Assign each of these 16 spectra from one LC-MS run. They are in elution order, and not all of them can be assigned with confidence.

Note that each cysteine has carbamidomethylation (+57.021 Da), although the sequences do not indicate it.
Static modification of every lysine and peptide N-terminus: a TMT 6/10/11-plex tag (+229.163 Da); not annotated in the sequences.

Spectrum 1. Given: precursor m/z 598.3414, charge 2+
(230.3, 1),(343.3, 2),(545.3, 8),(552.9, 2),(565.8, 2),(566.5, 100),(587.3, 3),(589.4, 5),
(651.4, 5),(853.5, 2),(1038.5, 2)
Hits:
* LSDAM[Oxidation]GK (confidence 90%)
Precursor neutral mass: 1194.668 Da
Identified fragments:
b1: 343.3
b3: 545.3
p-H2O++: 589.4
y4: 651.4

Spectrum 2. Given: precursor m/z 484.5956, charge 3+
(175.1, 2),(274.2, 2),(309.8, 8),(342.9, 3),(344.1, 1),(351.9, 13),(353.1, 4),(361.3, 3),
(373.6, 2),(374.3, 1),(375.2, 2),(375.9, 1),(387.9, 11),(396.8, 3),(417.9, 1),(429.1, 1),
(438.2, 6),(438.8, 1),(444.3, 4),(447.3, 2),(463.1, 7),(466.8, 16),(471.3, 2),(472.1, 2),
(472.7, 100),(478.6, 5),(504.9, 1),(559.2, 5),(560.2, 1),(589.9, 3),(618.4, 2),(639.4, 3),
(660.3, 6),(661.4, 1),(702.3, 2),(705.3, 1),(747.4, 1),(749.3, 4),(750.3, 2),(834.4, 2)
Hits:
* AVAM[Oxidation]SSTDGLVR (confidence 80%)
* AVSMSSTDGLVR (confidence 10%)
The fragments do not clearly separate these candidates.
Precursor neutral mass: 1450.765 Da
Identified fragments (first sequence):
y2: 274.2
b6-H2O++: 387.9
b6++: 396.8
b7-H2O++: 438.2
y4: 444.3
p-H2O+++: 478.6
y5: 559.2
y5 13C: 560.2
b10++: 589.9
b4: 618.4
b11++: 639.4
y6: 660.3
y6 13C: 661.4
y7: 747.4

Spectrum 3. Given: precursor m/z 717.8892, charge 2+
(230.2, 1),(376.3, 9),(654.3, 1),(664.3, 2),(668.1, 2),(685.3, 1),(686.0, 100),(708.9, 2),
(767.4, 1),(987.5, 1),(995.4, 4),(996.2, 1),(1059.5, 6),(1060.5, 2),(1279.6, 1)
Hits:
* AM[Oxidation]GYIYDK (confidence 90%)
Precursor neutral mass: 1433.764 Da
Identified fragments:
y1: 376.3
y3: 654.3
y4: 767.4
y6: 987.5
b7: 1059.5
b7 13C: 1060.5

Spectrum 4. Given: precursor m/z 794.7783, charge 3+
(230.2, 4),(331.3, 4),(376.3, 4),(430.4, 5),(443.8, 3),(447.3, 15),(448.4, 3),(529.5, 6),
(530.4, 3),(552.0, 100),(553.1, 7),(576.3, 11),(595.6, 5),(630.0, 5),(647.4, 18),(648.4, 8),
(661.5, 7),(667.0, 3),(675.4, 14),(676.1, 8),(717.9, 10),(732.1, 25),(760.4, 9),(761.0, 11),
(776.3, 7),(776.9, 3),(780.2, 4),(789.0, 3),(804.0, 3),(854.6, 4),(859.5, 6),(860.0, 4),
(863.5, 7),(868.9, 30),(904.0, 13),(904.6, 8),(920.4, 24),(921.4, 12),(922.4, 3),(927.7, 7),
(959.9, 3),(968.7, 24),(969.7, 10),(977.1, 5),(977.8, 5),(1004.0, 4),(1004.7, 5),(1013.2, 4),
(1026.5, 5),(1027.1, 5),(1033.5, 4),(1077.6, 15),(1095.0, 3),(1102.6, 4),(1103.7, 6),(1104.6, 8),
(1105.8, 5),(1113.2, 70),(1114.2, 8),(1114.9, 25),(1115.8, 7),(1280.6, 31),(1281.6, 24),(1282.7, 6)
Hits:
* TVVKTDSCIGSEAEAK (confidence 99%)
Precursor neutral mass: 2381.313 Da
Identified fragments:
b1: 331.3
y1: 376.3
b4++: 443.8
y2: 447.3
y2 13C: 448.4
b6++: 552.0
y3: 576.3
y4: 647.4
y4 13C: 648.4
b8++: 675.4
b9++: 732.1
b10++: 760.4
b11++: 804.0
b12-H2O++: 859.5
y6: 863.5
b12++: 868.9
b13++: 904.0
y7: 920.4
y7 13C: 921.4
y13++: 927.7
b14++: 968.7
y14++: 977.1
b15++: 1004.0
y15++: 1026.5
y8: 1033.5
b6: 1102.6
y10: 1280.6
y10 13C: 1281.6

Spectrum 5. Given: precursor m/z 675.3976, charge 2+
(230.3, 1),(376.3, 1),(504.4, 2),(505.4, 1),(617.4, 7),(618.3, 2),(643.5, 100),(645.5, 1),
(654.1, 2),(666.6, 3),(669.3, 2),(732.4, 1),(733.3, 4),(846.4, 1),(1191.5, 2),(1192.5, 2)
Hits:
* GAM[Oxidation]IDIGAK (confidence 90%)
Precursor neutral mass: 1348.781 Da
Identified fragments:
y1: 376.3
y3: 504.4
y4: 617.4
p-H2O++: 666.6
b5: 733.3
b6: 846.4

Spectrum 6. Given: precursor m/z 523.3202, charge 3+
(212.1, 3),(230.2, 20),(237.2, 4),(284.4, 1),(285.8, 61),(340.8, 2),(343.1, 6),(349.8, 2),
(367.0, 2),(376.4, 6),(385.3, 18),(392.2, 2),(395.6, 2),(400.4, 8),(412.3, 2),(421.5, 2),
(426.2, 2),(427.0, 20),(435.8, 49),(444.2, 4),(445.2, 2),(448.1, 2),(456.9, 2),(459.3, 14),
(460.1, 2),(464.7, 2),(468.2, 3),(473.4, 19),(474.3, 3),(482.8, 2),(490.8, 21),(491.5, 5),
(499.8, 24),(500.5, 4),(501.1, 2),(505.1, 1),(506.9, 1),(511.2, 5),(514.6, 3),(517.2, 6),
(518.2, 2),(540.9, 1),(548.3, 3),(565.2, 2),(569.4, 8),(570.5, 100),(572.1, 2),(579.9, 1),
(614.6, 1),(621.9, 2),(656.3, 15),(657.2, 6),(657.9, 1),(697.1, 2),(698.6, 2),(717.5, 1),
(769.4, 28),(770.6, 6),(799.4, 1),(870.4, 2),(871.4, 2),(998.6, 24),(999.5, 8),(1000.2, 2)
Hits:
* SEPIITQPPK (confidence 99%)
Precursor neutral mass: 1566.939 Da
Identified fragments:
y2++: 237.2
y3++: 285.8
b5++: 385.3
y5++: 400.4
b6-H2O++: 427.0
b6++: 435.8
y6++: 456.9
y2: 473.4
y2 13C: 474.3
b7-H2O++: 490.8
b7++: 499.8
b8++: 548.3
y3: 570.5
b4: 656.3
b4 13C: 657.2
y4: 698.6
b5: 769.4
b5 13C: 770.6
b6: 870.4
b6 13C: 871.4
b7: 998.6
b7 13C: 999.5

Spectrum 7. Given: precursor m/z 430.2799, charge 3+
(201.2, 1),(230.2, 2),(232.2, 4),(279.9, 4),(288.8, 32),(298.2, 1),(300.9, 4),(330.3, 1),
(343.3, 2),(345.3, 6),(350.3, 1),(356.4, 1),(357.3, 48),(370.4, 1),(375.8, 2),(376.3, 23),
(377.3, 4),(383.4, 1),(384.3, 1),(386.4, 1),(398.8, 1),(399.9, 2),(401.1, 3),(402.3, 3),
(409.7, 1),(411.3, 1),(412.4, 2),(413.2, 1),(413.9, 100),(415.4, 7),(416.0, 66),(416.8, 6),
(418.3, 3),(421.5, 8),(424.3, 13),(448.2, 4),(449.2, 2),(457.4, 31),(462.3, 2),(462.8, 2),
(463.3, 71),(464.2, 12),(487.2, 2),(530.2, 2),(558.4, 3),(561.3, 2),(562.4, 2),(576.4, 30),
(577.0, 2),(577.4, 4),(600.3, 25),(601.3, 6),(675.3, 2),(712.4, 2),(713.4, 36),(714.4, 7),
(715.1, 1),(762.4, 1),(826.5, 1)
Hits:
* EIQILSK (confidence 98%)
Precursor neutral mass: 1287.818 Da
Identified fragments:
y2++: 232.2
y3++: 288.8
y4++: 345.3
b4++: 357.3
y1: 376.3
y1 13C: 377.3
b5++: 413.9
p-H2O+++: 424.3
b6-H2O++: 448.2
b6++: 457.4
y2: 463.3
y2 13C: 464.2
y3-H2O: 558.4
y3: 576.4
b3: 600.3
b3 13C: 601.3
b4: 713.4
b4 13C: 714.4

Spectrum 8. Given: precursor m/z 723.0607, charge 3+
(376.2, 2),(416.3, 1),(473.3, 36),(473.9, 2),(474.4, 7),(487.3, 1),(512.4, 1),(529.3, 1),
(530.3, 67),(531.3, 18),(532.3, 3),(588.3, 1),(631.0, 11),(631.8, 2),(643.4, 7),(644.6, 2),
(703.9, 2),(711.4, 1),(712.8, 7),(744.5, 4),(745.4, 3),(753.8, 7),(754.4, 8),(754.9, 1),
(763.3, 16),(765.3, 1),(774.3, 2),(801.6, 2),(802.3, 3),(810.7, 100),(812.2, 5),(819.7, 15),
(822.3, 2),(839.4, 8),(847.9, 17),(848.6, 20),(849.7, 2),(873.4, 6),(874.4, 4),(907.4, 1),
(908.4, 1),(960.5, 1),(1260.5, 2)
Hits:
* SVATGEVSGNEYTIGPK (confidence 99%)
Precursor neutral mass: 2166.160 Da
Identified fragments:
y1: 376.2
y2: 473.3
b3: 487.3
y3: 530.3
y3 13C: 531.3
b11++: 631.0
y4: 643.4
y4 13C: 644.6
y5: 744.5
b13++: 763.3
b6: 774.3
b14-H2O++: 810.7
b14++: 819.7
b15++: 847.9
b7: 873.4
b7 13C: 874.4
b8: 960.5

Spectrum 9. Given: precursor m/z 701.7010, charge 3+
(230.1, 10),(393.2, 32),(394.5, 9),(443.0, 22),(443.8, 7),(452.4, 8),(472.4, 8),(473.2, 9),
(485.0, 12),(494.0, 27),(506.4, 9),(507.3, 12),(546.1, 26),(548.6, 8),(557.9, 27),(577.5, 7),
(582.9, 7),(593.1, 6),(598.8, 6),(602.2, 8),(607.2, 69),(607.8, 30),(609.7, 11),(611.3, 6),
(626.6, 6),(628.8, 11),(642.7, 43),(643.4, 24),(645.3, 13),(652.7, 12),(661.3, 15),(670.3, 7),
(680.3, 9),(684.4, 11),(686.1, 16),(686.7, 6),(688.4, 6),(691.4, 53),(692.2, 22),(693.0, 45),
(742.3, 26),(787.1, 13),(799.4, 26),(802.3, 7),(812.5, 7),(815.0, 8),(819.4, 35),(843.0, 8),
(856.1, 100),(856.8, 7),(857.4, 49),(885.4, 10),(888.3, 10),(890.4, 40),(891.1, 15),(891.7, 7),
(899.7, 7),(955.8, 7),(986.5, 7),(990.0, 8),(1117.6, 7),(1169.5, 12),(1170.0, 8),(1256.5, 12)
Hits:
* VCPVEATQVAQGQISMR (confidence 99%)
Precursor neutral mass: 2102.081 Da
Identified fragments:
y3: 393.2
b7++: 494.0
y4: 506.4
b8++: 557.9
b9++: 607.2
y11++: 609.7
b10++: 642.7
y12++: 645.3
y6: 691.4
y6 13C: 692.2
y7: 819.4
b14++: 856.1
b6: 885.4
y16++: 888.3
y8: 890.4
b15++: 899.7
b7: 986.5
y10: 1117.6

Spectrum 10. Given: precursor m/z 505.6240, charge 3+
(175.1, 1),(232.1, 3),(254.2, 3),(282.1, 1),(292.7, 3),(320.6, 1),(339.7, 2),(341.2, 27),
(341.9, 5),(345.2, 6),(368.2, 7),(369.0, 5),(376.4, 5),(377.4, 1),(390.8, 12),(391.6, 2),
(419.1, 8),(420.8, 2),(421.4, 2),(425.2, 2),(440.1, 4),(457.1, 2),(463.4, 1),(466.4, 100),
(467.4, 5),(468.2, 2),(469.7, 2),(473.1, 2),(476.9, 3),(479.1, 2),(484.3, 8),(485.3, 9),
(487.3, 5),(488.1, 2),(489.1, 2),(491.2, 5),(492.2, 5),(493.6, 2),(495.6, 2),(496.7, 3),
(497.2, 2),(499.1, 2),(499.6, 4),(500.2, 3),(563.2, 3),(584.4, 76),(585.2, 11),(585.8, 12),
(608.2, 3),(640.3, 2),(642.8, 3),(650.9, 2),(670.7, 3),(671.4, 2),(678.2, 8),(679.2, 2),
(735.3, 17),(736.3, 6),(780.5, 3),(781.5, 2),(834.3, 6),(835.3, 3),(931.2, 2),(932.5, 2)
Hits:
* IAAVPVGDAM[Oxidation]LGR (confidence 99%)
Precursor neutral mass: 1513.850 Da
Identified fragments:
y2: 232.1
b5++: 341.2
y3: 345.2
y7++: 368.2
b6++: 390.8
b7++: 419.1
y9++: 466.4
b8++: 476.9
b3: 485.3
y5: 563.2
b4: 584.4
b10++: 585.8
y6: 678.2
y6 13C: 679.2
y7: 735.3
y7 13C: 736.3
b6: 780.5
b6 13C: 781.5
y8: 834.3
y8 13C: 835.3

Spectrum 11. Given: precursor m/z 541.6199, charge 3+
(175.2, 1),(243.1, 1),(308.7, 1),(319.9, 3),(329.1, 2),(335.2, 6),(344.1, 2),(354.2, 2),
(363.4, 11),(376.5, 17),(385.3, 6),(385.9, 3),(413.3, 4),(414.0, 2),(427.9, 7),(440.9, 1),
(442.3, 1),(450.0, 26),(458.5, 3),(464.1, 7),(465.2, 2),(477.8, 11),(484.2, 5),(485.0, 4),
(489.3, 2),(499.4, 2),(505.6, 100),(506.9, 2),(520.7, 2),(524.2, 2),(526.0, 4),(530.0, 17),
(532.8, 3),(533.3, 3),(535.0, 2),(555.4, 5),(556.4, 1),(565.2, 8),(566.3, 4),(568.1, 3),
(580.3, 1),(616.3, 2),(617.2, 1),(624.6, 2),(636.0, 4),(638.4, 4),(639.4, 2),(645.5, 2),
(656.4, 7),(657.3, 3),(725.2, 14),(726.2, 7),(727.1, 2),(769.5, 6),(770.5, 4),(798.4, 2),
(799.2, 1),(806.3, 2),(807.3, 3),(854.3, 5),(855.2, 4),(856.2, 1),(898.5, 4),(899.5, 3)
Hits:
* LVITLECTECR (confidence 99%)
Precursor neutral mass: 1621.838 Da
Identified fragments:
y2: 335.2
y5++: 363.4
b5-H2O++: 376.5
b5++: 385.3
b6++: 450.0
y3: 464.1
y3 13C: 465.2
y7++: 484.2
b7++: 530.0
b3: 555.4
b3 13C: 556.4
y4: 565.2
y4 13C: 566.3
b4-H2O: 638.4
b4-H2O 13C: 639.4
b4: 656.4
b4 13C: 657.3
y5: 725.2
y5 13C: 726.2
b5: 769.5
b5 13C: 770.5
y6: 854.3
y6 13C: 855.2
b6: 898.5
b6 13C: 899.5

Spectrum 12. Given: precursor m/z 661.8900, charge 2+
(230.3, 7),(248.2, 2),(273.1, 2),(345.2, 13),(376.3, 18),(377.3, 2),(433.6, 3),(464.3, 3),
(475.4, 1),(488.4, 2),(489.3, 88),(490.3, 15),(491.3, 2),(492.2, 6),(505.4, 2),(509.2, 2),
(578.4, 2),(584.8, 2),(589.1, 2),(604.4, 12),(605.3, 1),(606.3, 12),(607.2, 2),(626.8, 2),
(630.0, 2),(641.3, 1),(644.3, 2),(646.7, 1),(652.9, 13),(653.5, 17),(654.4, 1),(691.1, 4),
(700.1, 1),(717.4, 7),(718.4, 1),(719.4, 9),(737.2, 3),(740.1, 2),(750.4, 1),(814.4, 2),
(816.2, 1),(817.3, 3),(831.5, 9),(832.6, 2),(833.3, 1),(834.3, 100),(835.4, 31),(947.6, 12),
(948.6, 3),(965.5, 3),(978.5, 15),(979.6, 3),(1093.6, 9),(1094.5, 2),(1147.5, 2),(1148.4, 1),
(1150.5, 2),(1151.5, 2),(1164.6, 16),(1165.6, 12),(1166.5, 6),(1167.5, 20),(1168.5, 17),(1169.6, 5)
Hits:
* DFNLDIK (confidence 99%)
Precursor neutral mass: 1321.765 Da
Identified fragments:
b1: 345.2
y1: 376.3
y1 13C: 377.3
a2: 464.3
y2: 489.3
y2 13C: 490.3
b2: 492.2
y3: 604.4
y3 13C: 605.3
b3: 606.3
b3 13C: 607.2
p-H2O++: 652.9
y4: 717.4
y4 13C: 718.4
b4: 719.4
b5-NH3: 817.3
y5: 831.5
y5 13C: 832.6
b5: 834.3
b5 13C: 835.4
b6: 947.6
b6 13C: 948.6
y6: 978.5
y6 13C: 979.6

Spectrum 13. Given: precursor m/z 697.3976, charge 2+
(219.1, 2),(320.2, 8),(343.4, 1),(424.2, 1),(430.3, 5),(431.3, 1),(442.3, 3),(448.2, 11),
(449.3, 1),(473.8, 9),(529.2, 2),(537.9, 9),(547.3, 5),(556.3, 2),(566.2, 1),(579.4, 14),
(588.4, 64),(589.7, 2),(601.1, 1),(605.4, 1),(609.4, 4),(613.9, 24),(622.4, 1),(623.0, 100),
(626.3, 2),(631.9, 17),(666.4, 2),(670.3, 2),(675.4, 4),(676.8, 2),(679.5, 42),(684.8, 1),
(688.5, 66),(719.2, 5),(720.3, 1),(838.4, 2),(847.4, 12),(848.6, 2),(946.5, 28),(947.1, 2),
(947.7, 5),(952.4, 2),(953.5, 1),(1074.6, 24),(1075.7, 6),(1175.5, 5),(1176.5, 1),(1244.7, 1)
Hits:
* IVNYQVQTSI (confidence 99%)
Precursor neutral mass: 1392.781 Da
Identified fragments:
y2: 219.1
y3: 320.2
b2-H2O: 424.2
y4-H2O: 430.3
y4-H2O 13C: 431.3
b2: 442.3
y4: 448.2
y4 13C: 449.3
y5: 547.3
y6: 675.4
p-H2O++: 688.5
b4: 719.2
b4 13C: 720.3
y7: 838.4
b5: 847.4
b5 13C: 848.6
b6: 946.5
y8: 952.4
y8 13C: 953.5
b7: 1074.6
b7 13C: 1075.7
b8: 1175.5
b8 13C: 1176.5

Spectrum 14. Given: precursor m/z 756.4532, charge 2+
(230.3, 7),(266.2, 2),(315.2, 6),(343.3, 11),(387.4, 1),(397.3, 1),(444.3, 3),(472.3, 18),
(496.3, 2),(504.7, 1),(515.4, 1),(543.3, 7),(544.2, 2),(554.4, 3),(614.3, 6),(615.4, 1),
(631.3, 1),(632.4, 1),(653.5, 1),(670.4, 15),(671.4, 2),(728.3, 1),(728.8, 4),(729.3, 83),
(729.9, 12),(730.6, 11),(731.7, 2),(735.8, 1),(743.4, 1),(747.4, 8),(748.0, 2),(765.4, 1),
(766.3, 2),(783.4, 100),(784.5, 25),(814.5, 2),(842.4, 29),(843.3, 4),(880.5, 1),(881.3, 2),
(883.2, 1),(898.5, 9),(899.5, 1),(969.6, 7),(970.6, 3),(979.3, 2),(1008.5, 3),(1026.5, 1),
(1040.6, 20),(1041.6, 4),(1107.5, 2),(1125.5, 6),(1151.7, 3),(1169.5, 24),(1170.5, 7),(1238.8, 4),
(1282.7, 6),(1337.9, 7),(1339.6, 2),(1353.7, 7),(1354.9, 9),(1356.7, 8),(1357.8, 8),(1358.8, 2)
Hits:
* IEAADIPSVIVR (confidence 99%)
Precursor neutral mass: 1510.892 Da
Identified fragments:
a1: 315.2
b1: 343.3
a2: 444.3
b2: 472.3
b3: 543.3
b3 13C: 544.2
b4: 614.3
b4 13C: 615.4
y6: 670.4
y6 13C: 671.4
b5: 729.3
p-H2O++: 747.4
y7: 783.4
y7 13C: 784.5
b6: 842.4
b6 13C: 843.3
y8: 898.5
y8 13C: 899.5
y9: 969.6
y9 13C: 970.6
b8-H2O: 1008.5
y10: 1040.6
y10 13C: 1041.6
b9: 1125.5
y11-H2O: 1151.7
y11: 1169.5
y11 13C: 1170.5
b10: 1238.8
b11: 1337.9

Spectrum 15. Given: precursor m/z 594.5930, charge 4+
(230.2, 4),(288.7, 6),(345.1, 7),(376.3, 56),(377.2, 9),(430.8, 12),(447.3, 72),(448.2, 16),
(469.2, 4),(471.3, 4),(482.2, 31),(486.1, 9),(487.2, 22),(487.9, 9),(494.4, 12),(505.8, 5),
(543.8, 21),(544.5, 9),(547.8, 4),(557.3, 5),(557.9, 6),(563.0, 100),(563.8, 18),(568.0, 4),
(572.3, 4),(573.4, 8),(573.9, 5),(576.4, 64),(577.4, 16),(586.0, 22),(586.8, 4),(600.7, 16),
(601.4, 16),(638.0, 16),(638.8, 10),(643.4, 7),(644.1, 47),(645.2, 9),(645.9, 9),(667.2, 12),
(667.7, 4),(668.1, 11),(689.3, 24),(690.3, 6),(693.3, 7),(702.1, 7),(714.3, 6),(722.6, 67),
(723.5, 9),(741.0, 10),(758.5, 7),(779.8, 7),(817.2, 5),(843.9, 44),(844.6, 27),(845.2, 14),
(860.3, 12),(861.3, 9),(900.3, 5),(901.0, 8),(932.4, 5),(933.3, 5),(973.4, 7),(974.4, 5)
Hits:
* EDAWEILKNELEAK (confidence 99%)
Precursor neutral mass: 2374.343 Da
Identified fragments:
y3++: 288.7
y1: 376.3
y1 13C: 377.2
y7+++ or b5++: 430.8
y2: 447.3
y2 13C: 448.2
b6++: 487.2
b7++: 543.8
y3: 576.4
y3 13C: 577.4
y4: 689.3
y4 13C: 690.3
y8++: 702.1
b8++: 722.6
y9++: 758.5
b10++: 843.9
b5: 860.3
y6: 932.4
b6: 973.4
b6 13C: 974.4

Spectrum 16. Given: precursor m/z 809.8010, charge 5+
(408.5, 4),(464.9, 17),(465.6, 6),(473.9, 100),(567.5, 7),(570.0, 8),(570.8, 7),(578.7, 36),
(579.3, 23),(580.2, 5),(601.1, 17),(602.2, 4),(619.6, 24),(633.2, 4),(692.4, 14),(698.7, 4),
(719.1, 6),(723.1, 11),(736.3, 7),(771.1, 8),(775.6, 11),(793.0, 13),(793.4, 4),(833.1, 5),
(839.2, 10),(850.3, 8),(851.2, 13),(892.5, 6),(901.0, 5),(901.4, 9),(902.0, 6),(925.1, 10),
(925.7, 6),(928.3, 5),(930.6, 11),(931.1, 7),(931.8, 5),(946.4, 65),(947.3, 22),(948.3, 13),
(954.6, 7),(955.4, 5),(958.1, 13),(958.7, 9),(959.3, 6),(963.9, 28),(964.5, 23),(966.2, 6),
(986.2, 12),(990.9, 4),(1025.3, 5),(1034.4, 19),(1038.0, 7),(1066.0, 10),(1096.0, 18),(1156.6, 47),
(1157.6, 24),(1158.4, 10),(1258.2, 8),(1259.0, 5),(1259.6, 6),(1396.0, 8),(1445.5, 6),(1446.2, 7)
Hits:
* KLDIPLVSM[Oxidation]LDTNCDPDLCDVPIPCNDDAVR (confidence 99%)
Precursor neutral mass: 4043.969 Da
Identified fragments:
b4++: 464.9
y8++: 473.9
y10++: 578.7
b7++: 619.6
b10++: 793.0
b12++: 901.4
y8: 946.4
y8 13C: 947.3
b13++: 958.1
y17++: 986.2
b14++: 1038.0
y18++: 1066.0
b15++: 1096.0
y10: 1156.6
y10 13C: 1157.6
b18++: 1258.2

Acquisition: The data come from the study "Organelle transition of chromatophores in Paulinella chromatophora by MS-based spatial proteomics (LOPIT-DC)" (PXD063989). Derived from Paulinella chromatophora. Sample conditions: material: cells; channels: 10 differential centrifugation fractions plus whole cell lysate. Cleaved with trypsin. Instrument = Orbitrap Fusion Lumos; fragmentation = CID. MS2 resolution: low (0.5 m/z tolerance).